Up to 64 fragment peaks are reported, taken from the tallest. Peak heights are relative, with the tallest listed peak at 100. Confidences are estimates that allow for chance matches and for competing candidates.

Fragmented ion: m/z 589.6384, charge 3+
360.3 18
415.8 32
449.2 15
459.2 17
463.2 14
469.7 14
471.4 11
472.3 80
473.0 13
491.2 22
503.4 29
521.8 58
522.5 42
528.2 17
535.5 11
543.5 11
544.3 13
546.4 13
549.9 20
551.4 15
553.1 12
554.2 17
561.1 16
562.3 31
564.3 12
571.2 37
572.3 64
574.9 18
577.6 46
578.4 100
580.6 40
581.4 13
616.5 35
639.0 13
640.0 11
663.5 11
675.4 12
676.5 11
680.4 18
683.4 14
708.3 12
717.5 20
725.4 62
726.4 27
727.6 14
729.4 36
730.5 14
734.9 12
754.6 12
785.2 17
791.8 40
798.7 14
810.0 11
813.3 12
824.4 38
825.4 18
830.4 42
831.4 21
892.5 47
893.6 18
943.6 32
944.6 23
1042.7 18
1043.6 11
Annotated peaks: {"578.4": "y5+", "472.3": "b8++", "725.4": "y6+", "521.8": "b9++", "830.4": "b7+", "824.4": "y7+", "415.8": "b7++", "943.6": "b8+", "726.4": "y6+ 13C", "944.6": "b8+ 13C", "491.2": "y4+", "831.4": "b7+ 13C", "717.5": "b6+", "825.4": "y7+ 13C", "1042.7": "b9+", "469.7": "y8++", "639.0": "b11++", "708.3": "y6-NH3+", "1043.6": "b9+ 13C"}
Best candidate: IDQM[+15.9949]VNILVFSTDQK
Est. probability: 90%
Lower-ranked matches: nothing close
Modified residues: oxidation on M4 | Formula: C77H127N19O26S | Monoisotopic mass: 1765.8920 Da | Mass error: +0.8 ppm | Cleavages seen: 6 of 14 | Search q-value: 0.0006

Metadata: The sample analysed here came from Clostridioides difficile 050-P50-2011. Sample details: material: cells (cytoplasmic proteome); genotype: wild type; treatment: high iron; dose: 15 µM iron; time: exponential growth phase; medium: Clostridium difficile minimal medium (CDMM). Digestion was done with trypsin. Fragmentation: CID; instrument: LTQ Orbitrap Elite. The fragment scans are low resolution (about ±0.5 m/z).